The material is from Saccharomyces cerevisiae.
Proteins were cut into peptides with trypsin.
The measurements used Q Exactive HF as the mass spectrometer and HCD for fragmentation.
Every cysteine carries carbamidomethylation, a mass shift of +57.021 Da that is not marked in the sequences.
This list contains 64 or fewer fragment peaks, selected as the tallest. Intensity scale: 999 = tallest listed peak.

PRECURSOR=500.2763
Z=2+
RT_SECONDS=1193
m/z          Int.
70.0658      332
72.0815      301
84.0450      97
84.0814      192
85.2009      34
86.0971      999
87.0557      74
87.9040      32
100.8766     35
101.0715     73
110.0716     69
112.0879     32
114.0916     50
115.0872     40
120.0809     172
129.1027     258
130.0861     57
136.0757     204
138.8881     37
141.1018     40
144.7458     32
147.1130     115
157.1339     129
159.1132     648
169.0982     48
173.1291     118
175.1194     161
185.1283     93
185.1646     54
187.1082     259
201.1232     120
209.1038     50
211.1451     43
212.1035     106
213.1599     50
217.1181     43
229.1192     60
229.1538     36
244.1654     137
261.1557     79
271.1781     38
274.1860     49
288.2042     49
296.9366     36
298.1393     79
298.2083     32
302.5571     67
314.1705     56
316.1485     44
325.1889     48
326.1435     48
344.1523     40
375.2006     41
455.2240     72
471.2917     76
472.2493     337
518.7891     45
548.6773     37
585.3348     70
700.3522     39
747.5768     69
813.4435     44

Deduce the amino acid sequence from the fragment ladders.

The precursor is at m/z 500.2763, its charge is 2+, and its neutral mass is 998.538 Da.

y series from the C-terminal end, starting value H2O + H+ (19.018):
y1 147.1130: +128.0952 = K
y2 261.1557: +114.0427 = N
y3 375.2006: +114.0449 = N
y4 472.2493: +97.0487 = P
y5 585.3348: +113.0855 = L/I
y6 700.3522: +115.0174 = D
y7 813.4435: +113.0913 = L/I
Delta mass, final y ion to intact peptide (MH+): 186.10 = possibly S + V (order not shown)

Reading, N- to C-terminus: <186.10>LDLPNNK (unresolved stretches are given as masses). Leu and Ile weigh the same, so both are written L.

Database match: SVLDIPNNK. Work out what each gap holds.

186.10 Da is SV, whose residues add up to 186.100.
The peptide's calculated mass is 998.540 Da.

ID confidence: very high, 99%
Labelled peaks: 70.0658 Imm-P | 72.0815 Imm-V | 84.0814 Imm-K-NH3 | 86.0971 Imm-L/I | 87.0557 Imm-N | 129.1027 y1-H2O+ | 130.0861 y1-NH3+ | 147.1130 y1+ | 159.1132 a2+ | 169.0982 b2-H2O+ | 185.1646 int(VL-CO) | 187.1082 b2+ | 201.1232 int(LD-CO) | 211.1451 int(IP) | 212.1035 int(PN) | 213.1599 int(VL) | 229.1192 int(LD) | 261.1557 y2+ | 325.1889 int(IPN) | 326.1435 int(PNN) | 375.2006 y3+ | 455.2240 y4-NH3+ | 472.2493 y4+ | 585.3348 y5+ | 700.3522 y6+ | 813.4435 y7+